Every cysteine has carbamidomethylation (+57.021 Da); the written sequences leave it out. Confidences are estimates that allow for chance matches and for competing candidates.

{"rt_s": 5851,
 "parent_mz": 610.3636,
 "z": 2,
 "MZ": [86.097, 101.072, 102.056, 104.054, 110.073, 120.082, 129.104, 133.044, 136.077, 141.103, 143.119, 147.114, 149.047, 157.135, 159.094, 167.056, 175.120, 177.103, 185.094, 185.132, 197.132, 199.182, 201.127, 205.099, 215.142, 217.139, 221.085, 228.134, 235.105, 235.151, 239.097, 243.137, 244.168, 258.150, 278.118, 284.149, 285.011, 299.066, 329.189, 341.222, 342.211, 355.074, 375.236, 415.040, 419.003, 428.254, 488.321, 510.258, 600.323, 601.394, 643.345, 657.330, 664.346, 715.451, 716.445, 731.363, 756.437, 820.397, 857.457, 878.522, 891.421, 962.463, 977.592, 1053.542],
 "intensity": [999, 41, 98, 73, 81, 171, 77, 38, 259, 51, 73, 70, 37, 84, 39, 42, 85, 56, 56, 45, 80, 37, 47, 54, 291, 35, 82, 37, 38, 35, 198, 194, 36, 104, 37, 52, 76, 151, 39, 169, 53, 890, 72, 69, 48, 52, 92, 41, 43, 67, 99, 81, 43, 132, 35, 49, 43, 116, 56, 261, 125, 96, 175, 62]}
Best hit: EIVYNLLSLR (99%)
Modified residues: none; Cleavages seen: 7 of 9; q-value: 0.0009
Annotated peaks:
| m/z | ion |
|---|---|
| 86.10 | imm L/I |
| 102.06 | a1 |
| 136.08 | imm Y |
| 175.12 | y1 |
| 215.14 | a2 |
| 243.14 | b2 |
| 341.22 | internal NLL |
| 342.21 | b3 |
| 375.24 | y3 |
| 428.25 | internal NLLS |
| 488.32 | y4 |
| 601.39 | y5 |
| 715.45 | y6 |
| 878.52 | y7 |
| 977.59 | y8 |

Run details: Derived from Homo sapiens. The sample: strain: HK-2; material: cells. Enzyme: trypsin. For these measurements the instrument was Q Exactive and fragmentation was done by HCD.